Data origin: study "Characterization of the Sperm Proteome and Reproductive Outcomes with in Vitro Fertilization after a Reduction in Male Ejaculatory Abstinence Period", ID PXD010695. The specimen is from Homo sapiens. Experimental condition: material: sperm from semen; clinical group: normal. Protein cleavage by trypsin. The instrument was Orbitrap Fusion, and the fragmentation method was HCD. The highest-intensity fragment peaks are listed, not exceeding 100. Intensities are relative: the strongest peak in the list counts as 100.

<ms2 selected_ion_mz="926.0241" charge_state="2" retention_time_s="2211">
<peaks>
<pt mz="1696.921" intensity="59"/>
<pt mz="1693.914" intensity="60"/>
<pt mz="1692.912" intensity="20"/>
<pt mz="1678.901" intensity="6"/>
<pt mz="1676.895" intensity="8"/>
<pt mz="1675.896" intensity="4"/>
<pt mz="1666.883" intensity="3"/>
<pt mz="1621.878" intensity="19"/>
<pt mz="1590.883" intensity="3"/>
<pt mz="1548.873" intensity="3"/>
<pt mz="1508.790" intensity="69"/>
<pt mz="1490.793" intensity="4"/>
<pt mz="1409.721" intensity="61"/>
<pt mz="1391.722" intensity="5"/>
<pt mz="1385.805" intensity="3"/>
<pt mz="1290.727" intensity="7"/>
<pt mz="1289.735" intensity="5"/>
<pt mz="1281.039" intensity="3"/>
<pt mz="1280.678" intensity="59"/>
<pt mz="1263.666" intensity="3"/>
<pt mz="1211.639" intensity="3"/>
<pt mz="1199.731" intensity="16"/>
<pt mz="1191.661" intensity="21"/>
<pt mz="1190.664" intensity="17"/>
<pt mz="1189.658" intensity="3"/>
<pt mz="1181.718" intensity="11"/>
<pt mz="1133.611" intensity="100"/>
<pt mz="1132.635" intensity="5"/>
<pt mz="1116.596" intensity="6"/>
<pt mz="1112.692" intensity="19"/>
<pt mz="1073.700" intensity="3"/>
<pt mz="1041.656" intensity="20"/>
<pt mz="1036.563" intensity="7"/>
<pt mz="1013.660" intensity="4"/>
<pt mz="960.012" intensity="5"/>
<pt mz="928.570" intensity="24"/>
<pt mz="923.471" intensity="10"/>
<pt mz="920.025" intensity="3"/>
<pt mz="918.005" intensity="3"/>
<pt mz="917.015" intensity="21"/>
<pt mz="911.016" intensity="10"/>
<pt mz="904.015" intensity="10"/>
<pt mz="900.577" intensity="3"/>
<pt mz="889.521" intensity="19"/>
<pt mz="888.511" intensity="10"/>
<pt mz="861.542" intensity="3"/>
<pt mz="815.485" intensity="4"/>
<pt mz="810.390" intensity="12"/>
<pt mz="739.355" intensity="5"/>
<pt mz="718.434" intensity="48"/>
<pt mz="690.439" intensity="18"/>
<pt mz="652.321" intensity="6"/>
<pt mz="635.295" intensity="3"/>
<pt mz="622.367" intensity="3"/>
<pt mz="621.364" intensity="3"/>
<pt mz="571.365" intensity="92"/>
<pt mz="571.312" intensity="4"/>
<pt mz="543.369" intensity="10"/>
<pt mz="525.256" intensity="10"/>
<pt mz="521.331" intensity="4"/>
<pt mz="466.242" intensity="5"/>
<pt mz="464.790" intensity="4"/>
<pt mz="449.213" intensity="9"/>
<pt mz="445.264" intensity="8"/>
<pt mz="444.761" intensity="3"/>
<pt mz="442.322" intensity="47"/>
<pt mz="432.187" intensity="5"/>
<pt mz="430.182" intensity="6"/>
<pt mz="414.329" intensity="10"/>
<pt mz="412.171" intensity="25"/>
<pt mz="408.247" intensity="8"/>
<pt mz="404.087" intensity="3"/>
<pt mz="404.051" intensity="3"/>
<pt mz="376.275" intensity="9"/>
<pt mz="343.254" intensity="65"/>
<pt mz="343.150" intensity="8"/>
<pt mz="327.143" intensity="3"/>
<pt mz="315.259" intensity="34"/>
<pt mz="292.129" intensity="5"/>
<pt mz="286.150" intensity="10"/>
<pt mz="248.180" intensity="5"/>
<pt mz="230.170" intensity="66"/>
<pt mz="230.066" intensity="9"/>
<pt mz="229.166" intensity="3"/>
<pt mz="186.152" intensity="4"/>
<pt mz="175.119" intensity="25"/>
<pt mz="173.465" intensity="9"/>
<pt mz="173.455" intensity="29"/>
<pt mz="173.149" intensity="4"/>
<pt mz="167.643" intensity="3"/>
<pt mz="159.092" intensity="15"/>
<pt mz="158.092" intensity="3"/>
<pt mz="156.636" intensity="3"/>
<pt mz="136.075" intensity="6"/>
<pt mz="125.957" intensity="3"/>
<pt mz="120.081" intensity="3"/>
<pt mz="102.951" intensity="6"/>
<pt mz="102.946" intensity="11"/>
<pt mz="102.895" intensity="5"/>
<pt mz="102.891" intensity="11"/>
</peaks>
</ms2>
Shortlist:
* (+229.16)-LVEFPLLASWYQR [very high, 99%]
Modifications: a TMT 6/10/11-plex tag on the N-terminus; Elemental formula: C87[13C]4H136N19[15N]O21; Monoisotopic mass: 1850.0293 Da; Precursor error: +2.3 ppm; Explained intensity: 64%; Protein match: Glutathione S-transferase C-terminal domain-containing protein (GSTCD, Q8NEC7); Protein positions: 309-321; Order not fixed by the main ion series: none
Peaks accounted for: 120.08 -> Imm-F, 136.08 -> Imm-Y, 158.09 -> y1-NH3, 159.09 -> Imm-W, 175.12 -> y1, 230.17 -> whole tag, 286.15 -> y2-NH3, 292.13 -> int. YQ, 315.26 -> a1, 343.25 -> b1, 414.33 -> a2, 442.32 -> b2, 449.21 -> y3-NH3, 466.24 -> y3, 543.37 -> a3, 571.37 -> b3, 635.30 -> y4-NH3, 652.32 -> y4, 690.44 -> a4, 718.43 -> b4, 739.36 -> y5, 810.39 -> y6, 815.49 -> b5, 900.58 -> a6, 917.02 -> precursor-H2O²⁺, 923.47 -> y7, 928.57 -> b6, 1013.66 -> a7, 1036.56 -> y8, 1041.66 -> b7, 1112.69 -> b8, 1133.61 -> y9, 1181.72 -> b9-H2O, 1199.73 -> b9, 1280.68 -> y10, 1385.81 -> b10, 1391.72 -> y11-H2O, 1409.72 -> y11, 1490.79 -> y12-H2O, 1508.79 -> y12, 1548.87 -> b11